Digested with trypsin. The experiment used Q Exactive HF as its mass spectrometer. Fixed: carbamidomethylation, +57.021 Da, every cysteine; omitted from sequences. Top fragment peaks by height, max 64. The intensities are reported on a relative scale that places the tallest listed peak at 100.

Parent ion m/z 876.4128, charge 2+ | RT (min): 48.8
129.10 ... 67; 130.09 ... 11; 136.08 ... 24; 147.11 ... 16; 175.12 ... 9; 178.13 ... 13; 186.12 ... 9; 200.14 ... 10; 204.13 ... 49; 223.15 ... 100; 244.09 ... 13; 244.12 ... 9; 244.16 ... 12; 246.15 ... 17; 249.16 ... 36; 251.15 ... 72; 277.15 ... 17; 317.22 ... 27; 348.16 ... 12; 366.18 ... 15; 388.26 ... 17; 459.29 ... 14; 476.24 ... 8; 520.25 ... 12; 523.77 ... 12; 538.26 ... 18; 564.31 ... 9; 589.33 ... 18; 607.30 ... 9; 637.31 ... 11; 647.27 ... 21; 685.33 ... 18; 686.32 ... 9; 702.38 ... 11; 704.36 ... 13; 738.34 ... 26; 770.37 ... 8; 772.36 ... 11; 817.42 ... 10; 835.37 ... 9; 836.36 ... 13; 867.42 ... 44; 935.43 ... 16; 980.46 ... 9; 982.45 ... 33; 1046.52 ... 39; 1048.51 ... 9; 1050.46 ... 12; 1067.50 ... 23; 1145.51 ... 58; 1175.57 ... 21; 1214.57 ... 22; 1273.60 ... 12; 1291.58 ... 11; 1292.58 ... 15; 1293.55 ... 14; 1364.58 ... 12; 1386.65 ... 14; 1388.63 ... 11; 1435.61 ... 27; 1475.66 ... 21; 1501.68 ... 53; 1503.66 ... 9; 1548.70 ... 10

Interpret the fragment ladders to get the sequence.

The precursor at m/z 876.4128 with charge 2+ has a neutral mass of 1750.811 Da.

y ladder, starting at 19.018 for water plus a proton, read from the C-terminus:
y1 147.11: +128.09 = K
y2 204.13: +57.02 = G
y3 317.22: +113.09 = L/I
y4 388.26: +71.04 = A
y5 459.29: +71.03 = A
y7 702.38: +243.09 = perhaps D + Q, or E + N, or G + W (order unknown)
y9 980.46: +278.08 = perhaps D + Y, or M + M(+15.99) (order unknown)
y10 1067.50: +87.04 = S
y11 1214.57: +147.07 = F
y13 1386.65: +172.08 = perhaps A + T (order unknown)
y14 1501.68: +115.03 = D
The last y ion falls 250.14 short of MH+, which corresponds to perhaps H + L/I (order unknown)

Reading the b ions from the N-terminus, with a proton (1.007) as the start:
b2 251.15: +250.14 = perhaps H + L/I (order unknown)
b3 366.18: +115.03 = D
b5 538.26: +172.08 = perhaps A + T (order unknown)
b6 685.33: +147.07 = F
b7 772.36: +87.03 = S
b8 935.43: +163.07 = Y
b9 1050.46: +115.03 = D
b11 1293.55: +243.09 = perhaps D + Q, or E + N, or G + W (order unknown)
b12 1364.58: +71.03 = A
b13 1435.61: +71.03 = A
b14 1548.70: +113.09 = L/I
Last b ion to MH+ minus water: 185.11 = perhaps G + K (order unknown)

The steps fix [250.14 Da]D[172.08 Da]FSYD[243.09 Da]AALGK, where a mass stands for residues that they leave open. Mass does not tell L from I, so L stands for either.

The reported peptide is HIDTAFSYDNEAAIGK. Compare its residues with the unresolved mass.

250.14 = HI (calculated 250.143)
172.08 = TA (calculated 172.085)
243.09 = NE (calculated 243.086)
The peptide's calculated mass is 1750.816 Da.

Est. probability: 99%
Annotated peaks: 129.10 y1-H2O, 130.09 y1-NH3, 136.08 imm Y, 147.11 y1, 186.12 y2-H2O, 204.13 y2, 223.15 a2, 244.09 int. NE, 251.15 b2, 317.22 y3, 348.16 b3-H2O, 366.18 b3, 388.26 y4, 459.29 y5, 520.25 b5-H2O, 538.26 b5, 647.27 b11^2, 685.33 b6, 702.38 y7, 772.36 b7, 867.42 precursor-H2O^2, 935.43 b8, 980.46 y9, 1050.46 b9, 1067.50 y10, 1214.57 y11, 1293.55 b11, 1364.58 b12, 1386.65 y13, 1435.61 b13, 1501.68 y14, 1548.70 b14
Likely interfering peptide: YLSDKYDYDITEAR, 2+, precursor 876.41. Ions: 175.12 y1, 246.15 y2, 277.15 b2, 589.33 y5, 607.30 b5, 770.37 b6, 982.45 y8, 1145.51 y9, 1273.60 y10, 1388.63 y11, 1475.66 y12